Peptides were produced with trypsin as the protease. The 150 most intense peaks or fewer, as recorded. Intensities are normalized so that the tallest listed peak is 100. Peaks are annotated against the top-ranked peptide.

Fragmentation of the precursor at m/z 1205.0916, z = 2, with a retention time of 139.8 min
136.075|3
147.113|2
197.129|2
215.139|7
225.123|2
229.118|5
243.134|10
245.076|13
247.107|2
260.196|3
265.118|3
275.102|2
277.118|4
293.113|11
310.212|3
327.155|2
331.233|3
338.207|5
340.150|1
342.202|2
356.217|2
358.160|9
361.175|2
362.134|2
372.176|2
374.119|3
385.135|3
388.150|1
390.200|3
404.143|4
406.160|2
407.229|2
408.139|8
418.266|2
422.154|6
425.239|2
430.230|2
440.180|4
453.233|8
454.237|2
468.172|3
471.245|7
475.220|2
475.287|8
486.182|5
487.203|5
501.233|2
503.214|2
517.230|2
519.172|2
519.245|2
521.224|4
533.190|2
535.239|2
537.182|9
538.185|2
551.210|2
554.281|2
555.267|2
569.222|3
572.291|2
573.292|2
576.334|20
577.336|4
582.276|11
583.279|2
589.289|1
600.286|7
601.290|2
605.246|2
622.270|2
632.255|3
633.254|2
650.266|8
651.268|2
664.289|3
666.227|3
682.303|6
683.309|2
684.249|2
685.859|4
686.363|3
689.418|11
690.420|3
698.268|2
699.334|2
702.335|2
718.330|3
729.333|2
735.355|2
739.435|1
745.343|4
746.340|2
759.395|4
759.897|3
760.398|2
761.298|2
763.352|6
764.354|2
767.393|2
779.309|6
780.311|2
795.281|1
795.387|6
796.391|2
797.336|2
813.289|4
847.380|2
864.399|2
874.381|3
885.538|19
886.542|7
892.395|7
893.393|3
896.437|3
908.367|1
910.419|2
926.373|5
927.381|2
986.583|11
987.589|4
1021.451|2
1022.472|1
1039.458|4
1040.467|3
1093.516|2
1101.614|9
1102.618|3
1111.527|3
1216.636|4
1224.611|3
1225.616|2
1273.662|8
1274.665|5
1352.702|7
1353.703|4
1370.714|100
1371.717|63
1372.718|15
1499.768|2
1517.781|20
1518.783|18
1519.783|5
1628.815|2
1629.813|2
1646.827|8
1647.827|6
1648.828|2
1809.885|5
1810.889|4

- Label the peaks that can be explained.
  147.113 [y1]; 260.196 [y2]; 331.233 [y3]; 418.266 [y4]; 475.287 [y5]; 576.334 [y6]; 885.538 [y9]; 986.583 [y10]; 1101.614 [y11]; 1216.636 [y12]; 1273.662 [y13]; 1370.714 [y14]; 685.859 [y14++]; 1517.781 [y15]; 759.395 [y15++]; 1646.827 [y16]; 1809.885 [y17]; 243.134 [b2]; 356.217 [b3]; 471.245 [b4]; 600.286 [b5]; 763.352 [b6]; 892.395 [b7]; 1039.458 [b8]; 1352.702 [y14-H2O]; 1499.768 [y15-H2O]; 1628.815 [y16-H2O]; 896.437 [y17-H2O++]; 225.123 [b2-H2O]; 338.207 [b3-H2O]; 453.233 [b4-H2O]; 582.276 [b5-H2O]; 745.343 [b6-H2O]; 874.381 [b7-H2O]; 1021.451 [b8-H2O]; 215.139 [a2]; 572.291 [a5]; 735.355 [a6]; 864.399 [a7]; 229.118 [internal-LD]; 245.076 [internal-DE]; 265.118 [internal-EY-CO]; 275.102 [internal-EY-H2O]; 277.118 [internal-EF]; 293.113 [internal-EY]; 310.212 [internal-PIV]; 340.150 [internal-LDE-H2O]; 342.202 [internal-LLD]; 358.160 [internal-LDE]; 385.135 [internal-PGDD]; 404.143 [internal-EYE-H2O]; 408.139 [internal-DEY]; 422.154 [internal-EYE]; 440.180 [internal-YEF]; 486.182 [internal-PGDDT]; 521.224 [internal-LDEY]; 537.182 [internal-DEYE]; 569.222 [internal-EYEF]; 136.075 [immonium Y]; 454.237 [b4-H2O 13C]; 538.185 [internal-DEYE 13C]; 577.336 [y6 13C]; 583.279 [b5-H2O 13C]; 601.290 [b5 13C]; 686.363 [y14++ 13C]; 746.340 [b6-H2O 13C]; 759.897 [y15++ 13C]; 760.398 [y15++ 13C2]; 764.354 [b6 13C]; 886.542 [y9 13C]; 893.393 [b7 13C]; 987.589 [y10 13C]; 1040.467 [b8 13C]; 1102.618 [y11 13C]; 1274.665 [y13 13C]; 1353.703 [y14-H2O 13C]; 1371.717 [y14 13C]; 1372.718 [y14 13C2]; 1518.783 [y15 13C]; 1519.783 [y15 13C2]; 1629.813 [y16-H2O 13C]; 1647.827 [y16 13C]; 1648.828 [y16 13C2]; 1810.889 [y17 13C]

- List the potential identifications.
  ELLDEYEFPGDDTPIVTGSALK (strong, 85%) / ELLDEYEFPGDDTPVITGSALK (very weak, 15%)